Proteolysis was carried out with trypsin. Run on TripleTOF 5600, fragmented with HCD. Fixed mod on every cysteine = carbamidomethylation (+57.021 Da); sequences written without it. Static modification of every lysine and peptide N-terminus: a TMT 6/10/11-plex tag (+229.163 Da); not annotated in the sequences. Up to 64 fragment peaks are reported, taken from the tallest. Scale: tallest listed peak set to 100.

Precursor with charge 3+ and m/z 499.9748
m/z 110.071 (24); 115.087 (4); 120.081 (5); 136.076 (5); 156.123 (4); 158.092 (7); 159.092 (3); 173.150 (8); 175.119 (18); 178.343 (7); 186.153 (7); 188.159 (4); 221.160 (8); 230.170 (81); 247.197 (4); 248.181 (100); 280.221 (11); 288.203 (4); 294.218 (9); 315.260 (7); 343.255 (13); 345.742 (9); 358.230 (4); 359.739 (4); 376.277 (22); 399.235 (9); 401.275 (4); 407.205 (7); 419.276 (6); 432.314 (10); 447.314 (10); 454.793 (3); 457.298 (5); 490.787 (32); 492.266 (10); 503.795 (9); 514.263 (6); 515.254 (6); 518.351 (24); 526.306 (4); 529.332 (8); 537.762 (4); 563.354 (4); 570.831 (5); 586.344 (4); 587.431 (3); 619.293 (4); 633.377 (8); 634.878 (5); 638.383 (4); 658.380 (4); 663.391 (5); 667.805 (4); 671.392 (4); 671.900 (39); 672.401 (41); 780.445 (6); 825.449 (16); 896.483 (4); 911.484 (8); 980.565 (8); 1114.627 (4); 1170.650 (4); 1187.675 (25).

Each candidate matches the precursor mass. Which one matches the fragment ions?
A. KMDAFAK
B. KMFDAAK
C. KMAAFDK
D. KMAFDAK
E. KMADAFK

Final answer: B, KMFDAAK. Matched b and y ions per candidate: 8 for A, 12 for B, 7 for C, 8 for D and 6 for E.

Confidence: almost certain, 99%
Annotation: 120.08: imm F, 230.17: tag ion, 294.22: b1++, 359.74: b2++, 376.28: y1+, 447.31: y2+, 490.79: b4++, 518.35: y3+, 526.31: b5++, 587.43: b1+, 633.38: y4+, 780.45: y5+, 911.48: y6+, 980.57: b4+